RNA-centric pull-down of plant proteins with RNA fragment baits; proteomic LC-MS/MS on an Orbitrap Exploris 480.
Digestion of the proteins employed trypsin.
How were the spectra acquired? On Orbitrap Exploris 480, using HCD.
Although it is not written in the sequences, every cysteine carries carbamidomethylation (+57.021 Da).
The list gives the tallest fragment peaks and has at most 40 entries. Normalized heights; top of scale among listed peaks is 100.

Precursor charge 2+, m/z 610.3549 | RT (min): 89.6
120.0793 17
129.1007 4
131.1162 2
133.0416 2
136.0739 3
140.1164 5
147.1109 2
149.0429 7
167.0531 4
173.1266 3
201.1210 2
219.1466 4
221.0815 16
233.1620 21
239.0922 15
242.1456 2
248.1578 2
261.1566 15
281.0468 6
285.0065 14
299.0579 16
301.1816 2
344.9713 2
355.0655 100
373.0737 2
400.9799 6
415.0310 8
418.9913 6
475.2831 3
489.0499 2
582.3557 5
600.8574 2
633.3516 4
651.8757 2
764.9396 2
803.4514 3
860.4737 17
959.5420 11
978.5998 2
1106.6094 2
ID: IFVGGLSANLTK (0.99)
Mods: none
Formula: C56H94N14O16
Interpreted peaks: 120.08 immonium F, 129.10 y1-H2O, 147.11 y1, 233.16 a2, 248.16 y2, 261.16 b2, 475.28 y4, 633.35 y6, 803.45 y8, 860.47 y9, 959.54 y10, 1106.61 y11